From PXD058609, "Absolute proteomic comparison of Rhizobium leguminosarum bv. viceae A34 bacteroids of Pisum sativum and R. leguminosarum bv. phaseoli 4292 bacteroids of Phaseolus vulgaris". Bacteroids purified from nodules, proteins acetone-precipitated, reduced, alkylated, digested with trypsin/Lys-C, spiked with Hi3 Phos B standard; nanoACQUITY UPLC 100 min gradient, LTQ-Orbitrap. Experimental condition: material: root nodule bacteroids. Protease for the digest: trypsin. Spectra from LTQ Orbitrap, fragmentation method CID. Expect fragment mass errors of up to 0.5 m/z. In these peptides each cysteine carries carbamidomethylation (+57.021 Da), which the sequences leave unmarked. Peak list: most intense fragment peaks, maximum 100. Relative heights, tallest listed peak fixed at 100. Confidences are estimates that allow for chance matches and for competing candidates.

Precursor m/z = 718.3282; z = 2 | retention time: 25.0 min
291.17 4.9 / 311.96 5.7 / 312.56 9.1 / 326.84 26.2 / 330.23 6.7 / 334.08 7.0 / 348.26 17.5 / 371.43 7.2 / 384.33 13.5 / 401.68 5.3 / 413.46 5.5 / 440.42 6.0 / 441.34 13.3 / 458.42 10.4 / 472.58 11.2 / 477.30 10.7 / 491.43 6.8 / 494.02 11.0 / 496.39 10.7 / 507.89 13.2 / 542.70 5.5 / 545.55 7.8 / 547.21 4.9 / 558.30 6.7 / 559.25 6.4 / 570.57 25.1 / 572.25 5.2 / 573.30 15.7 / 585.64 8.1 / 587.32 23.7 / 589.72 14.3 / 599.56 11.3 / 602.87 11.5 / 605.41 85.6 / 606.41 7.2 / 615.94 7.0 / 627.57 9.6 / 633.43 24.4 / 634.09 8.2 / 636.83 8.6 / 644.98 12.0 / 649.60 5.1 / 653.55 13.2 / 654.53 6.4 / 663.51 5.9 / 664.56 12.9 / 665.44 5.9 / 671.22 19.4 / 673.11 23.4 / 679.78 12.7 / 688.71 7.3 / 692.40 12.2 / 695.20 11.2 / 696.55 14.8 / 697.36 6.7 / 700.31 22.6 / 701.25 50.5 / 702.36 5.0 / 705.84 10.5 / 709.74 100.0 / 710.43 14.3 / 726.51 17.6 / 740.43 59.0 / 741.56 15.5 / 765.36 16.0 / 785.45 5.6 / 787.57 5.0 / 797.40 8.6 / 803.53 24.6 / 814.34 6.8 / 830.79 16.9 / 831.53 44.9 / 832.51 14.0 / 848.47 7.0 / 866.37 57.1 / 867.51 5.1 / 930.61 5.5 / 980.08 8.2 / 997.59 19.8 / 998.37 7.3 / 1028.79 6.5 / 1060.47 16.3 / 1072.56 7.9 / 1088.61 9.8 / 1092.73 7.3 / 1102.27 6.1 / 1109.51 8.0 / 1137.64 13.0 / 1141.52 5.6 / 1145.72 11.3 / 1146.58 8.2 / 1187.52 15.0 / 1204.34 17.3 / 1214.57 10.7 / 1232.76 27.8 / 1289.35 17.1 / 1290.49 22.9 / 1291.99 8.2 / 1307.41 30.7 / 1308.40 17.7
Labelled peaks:
m/z 291.17: y3
m/z 348.26: y4
m/z 605.41: y6
m/z 765.36: y7
m/z 866.37: y8
m/z 1109.51: y10
m/z 633.43: y11 2+
m/z 441.34: b4
m/z 570.57: b5
m/z 671.22: b6
m/z 831.53: b7
m/z 1088.61: b9
m/z 1145.72: b10
m/z 1232.76: b11
m/z 330.23: y4-H2O
m/z 587.32: y6-H2O
m/z 848.47: y8-H2O
m/z 814.34: b7-NH3
m/z 1214.57: b11-H2O
m/z 413.46: a4
m/z 709.74: prec-H2O 2+
m/z 606.41: y6 isotope
m/z 832.51: b7 isotope
m/z 867.51: y8 isotope
m/z 1146.58: b10 isotope
First choice: IGRNETCPCGSGK
P(correct): 0.99
Alternative assignments: none found
Calculated monoisotopic mass: 1434.6344 Da
Bonds covered: 9 of 12
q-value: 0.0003
Source protein: Protein translocase subunit SecA (secA, A0A2K9Z949)